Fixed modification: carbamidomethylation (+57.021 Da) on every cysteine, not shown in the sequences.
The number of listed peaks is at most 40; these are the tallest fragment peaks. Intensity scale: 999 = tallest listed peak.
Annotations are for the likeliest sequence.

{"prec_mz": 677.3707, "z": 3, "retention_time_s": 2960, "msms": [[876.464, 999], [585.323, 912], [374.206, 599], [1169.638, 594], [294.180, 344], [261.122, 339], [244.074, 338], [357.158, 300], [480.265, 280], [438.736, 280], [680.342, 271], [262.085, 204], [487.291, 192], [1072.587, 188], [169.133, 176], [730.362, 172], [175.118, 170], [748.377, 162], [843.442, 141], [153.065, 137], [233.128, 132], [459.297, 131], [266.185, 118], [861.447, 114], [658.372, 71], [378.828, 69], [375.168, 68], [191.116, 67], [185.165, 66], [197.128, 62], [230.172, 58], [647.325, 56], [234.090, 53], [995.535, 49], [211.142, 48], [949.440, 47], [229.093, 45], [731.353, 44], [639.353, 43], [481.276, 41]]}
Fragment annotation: {"y1 +R": 175.118, "y4 +PAH": 480.265, "y6 +AE": 680.342, "y8 +PV": 876.464, "y8++": 438.736, "y10 +PV": 1072.587, "y11 +P": 1169.638, "y11++": 585.323, "b2 +CT": 262.085, "b3 +I": 375.168, "b7": 861.447, "b2-H2O": 244.074, "b3-H2O": 357.158, "b6-H2O": 730.362, "b7-H2O": 843.442, "a2": 234.090, "int(PV-CO)": 169.133, "int(PV)": 197.128, "int(IP)": 211.142, "int(PY-CO)": 233.128, "int(PY)": 261.122, "int(PPV)": 294.180, "int(IPY)": 374.206, "int(IPYL)": 487.291}
Shortlist:
1. CTIPYLLPPVPVAEPAHR, very strong
Modifications: only the fixed ones
Explained intensity: 85%
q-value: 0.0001
From protein: Transmembrane protein (TGGT1_312150, S7UST7)
Neutral mass: 2029.090 Da
Residues whose order the peaks leave open: C1-T2, P4-L7, P9-V10, P11-V12, A13-E14, P15-H17

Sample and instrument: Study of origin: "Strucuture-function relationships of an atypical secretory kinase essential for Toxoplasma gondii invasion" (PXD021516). The sample originates from Toxoplasma gondii GT1. RON4 immunoprecipitate run into SDS-PAGE gel, in-gel trypsin digestion, nanoLC (Easy nLC 1000, C18) on Q Exactive Plus Orbitrap. Digestion was done with trypsin. The mass spectrometer was Q Exactive Plus.